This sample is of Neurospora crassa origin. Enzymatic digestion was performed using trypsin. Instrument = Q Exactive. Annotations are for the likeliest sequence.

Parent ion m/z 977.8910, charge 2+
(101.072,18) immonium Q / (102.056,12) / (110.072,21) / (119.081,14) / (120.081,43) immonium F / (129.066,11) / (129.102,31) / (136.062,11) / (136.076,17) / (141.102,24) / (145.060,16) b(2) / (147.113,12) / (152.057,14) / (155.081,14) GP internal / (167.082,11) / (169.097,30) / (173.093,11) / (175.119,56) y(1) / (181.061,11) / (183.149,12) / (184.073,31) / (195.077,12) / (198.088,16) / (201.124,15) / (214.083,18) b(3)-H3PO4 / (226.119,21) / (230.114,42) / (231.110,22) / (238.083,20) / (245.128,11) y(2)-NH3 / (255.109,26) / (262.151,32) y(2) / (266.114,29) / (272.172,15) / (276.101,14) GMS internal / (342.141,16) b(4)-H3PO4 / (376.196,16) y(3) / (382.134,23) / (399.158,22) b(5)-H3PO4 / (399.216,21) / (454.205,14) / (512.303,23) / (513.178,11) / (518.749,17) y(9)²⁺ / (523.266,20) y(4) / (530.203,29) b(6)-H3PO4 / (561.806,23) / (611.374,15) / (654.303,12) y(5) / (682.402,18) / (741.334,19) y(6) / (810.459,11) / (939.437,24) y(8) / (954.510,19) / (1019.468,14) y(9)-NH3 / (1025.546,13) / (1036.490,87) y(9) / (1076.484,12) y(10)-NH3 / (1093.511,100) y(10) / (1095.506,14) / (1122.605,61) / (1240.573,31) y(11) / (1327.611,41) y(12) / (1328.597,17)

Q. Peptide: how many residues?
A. 18 residues long.

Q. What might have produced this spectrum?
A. SGS[Phospho]QGMSFGPPTSMFNSR (confidence 90%); S[Phospho]GSQGMSFGPPTSMFNSR (confidence 10%)
These differ only in where the modification sits.